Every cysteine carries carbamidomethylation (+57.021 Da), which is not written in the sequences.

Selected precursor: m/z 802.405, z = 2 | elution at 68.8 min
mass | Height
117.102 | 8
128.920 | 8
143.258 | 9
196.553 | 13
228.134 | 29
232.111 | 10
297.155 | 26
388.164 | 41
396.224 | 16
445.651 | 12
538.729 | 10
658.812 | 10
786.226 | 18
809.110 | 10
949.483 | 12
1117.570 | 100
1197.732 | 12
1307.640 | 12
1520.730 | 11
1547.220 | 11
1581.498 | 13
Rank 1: VQCVPAGLNTFQNR 0.90
Modified residues: only the fixed ones
Elemental formula: C68H110N22O21S
Calculated mass: 1602.7937 Da
Share of listed intensity explained: 47%
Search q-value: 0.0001
Taxon: Sparus aurata
Measured neutral mass: 1602.795 Da
Labelled peaks: 228.134: b2 | 388.164: b3 | 949.483: y8 | 1117.570: y10

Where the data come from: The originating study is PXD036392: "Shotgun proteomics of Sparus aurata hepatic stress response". Sample organism: Sparus aurata. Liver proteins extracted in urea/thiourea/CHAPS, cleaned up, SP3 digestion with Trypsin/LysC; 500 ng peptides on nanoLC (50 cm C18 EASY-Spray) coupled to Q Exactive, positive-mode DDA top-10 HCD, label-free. The protease here was trypsin. Spectra were acquired on Q Exactive.